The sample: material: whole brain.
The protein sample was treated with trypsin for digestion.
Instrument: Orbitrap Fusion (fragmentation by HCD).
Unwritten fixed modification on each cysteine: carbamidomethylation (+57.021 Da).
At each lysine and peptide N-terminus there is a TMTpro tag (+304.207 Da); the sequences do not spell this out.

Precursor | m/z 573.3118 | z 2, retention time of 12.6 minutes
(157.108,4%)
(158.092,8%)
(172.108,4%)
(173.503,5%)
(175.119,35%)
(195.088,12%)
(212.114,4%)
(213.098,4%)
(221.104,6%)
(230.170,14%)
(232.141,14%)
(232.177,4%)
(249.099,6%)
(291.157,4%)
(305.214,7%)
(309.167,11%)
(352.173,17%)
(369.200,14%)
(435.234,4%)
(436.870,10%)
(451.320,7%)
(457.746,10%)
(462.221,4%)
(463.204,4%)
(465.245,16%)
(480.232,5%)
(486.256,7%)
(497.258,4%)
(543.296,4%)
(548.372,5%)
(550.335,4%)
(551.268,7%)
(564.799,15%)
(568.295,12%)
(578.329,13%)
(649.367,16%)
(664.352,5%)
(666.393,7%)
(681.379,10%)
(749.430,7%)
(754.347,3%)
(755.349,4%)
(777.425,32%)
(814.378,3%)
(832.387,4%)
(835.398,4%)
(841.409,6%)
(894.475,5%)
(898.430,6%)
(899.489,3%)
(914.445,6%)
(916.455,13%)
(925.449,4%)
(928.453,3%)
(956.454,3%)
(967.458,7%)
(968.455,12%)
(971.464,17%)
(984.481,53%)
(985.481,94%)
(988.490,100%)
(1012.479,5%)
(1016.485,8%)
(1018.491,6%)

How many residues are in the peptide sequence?
Its length is 7 residues.

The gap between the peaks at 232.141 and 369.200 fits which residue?
The distance between the peaks is 137.059, which fits the residue mass of histidine (H), 137.059.

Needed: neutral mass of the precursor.
1144.609 Da, found by subtracting 1.00728 from the m/z and multiplying the difference by 2.

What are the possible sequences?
{"CLAQHGR": 0.99}

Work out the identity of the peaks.
ion	m/z
y1	175.119
y2	232.141
y3	369.200
y4	497.258
y5	568.295
y6	681.379
b1	465.245
b2	578.329
b3	649.367
b4	777.425
b5²⁺	457.746
b6²⁺	486.256
y1-H2O	157.108
y1-NH3	158.092
y3-NH3	352.173
y4-NH3	480.232
y5-NH3	551.268
y6-NH3	664.352
a2	550.335
a4	749.430
parent-NH3²⁺	564.799
whole tag	305.214

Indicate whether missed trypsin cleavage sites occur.
Missed cleavages: none.

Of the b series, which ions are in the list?
b1, b2, b3, b4, b5 and b6.

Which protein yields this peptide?
Fatty acid synthase (Fasn, P12785), residues 1753 to 1759.

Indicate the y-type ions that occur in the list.
y1, y2, y3, y4, y5 and y6.